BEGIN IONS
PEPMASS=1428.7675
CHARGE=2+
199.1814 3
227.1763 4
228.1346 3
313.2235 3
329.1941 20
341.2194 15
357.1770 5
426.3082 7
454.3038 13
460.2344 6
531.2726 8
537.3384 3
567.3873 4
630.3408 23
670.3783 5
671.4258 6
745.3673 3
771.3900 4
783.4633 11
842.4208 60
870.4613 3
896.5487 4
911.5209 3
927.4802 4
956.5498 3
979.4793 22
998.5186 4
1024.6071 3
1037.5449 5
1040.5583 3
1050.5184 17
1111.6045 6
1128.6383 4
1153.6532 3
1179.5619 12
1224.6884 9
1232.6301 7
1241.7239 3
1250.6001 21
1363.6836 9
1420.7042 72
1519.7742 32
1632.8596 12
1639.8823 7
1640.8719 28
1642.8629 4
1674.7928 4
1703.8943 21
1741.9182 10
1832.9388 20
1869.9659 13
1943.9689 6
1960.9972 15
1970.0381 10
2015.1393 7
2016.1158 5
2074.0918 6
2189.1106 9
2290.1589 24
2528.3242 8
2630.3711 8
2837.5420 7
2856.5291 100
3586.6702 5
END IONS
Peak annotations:
329.1941  y3
460.2344  y4
531.2726  y5
630.3408  y6
745.3673  y7
842.4208  y8
979.4793  y9
1050.5184  y10
1179.5619  y11
1250.6001  y12
1363.6836  y13
1420.7042  y14
1519.7742  y15
1632.8596  y16
1703.8943  y17
1832.9388  y18
1960.9972  y19
2074.0918  y20
1037.5449  y20++
2189.1106  y21
2290.1589  y22
2630.3711  y26
227.1763  b2
341.2194  b4
454.3038  b5
567.3873  b6
783.4633  b8
896.5487  b9
1024.6071  b10
1153.6532  b11
1224.6884  b12
2015.1393  b20
1943.9689  y19-NH3
199.1814  a2
313.2235  a4
426.3082  a5
2856.5291  p
228.1346  IGG internal
357.1770  DLQ internal
Top candidate: IIGGLITDLQEALVGLAEAHPDVAMPGR
Conf.: 99%
Runners-up: none found
Modifications: none | Precursor mass error: -0.4 ppm | Explained intensity: 80% | Protein match: Argininosuccinate lyase (argH, A0ABY3ZA43) | Precursor neutral mass: 2855.520 Da

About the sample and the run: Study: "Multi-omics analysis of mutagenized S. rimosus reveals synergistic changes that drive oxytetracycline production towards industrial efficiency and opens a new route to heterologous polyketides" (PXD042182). The sample comes from Streptomyces rimosus subsp. rimosus. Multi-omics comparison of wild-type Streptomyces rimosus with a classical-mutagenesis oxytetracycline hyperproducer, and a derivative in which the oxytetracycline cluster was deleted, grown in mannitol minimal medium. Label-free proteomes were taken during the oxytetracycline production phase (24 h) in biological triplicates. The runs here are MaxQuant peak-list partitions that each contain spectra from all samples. The sample: material: cells. The enzyme used for digestion was trypsin. The data come from Q Exactive HF. Multiply charged fragments may be listed at their singly charged m/z, since the data were charge-deconvoluted.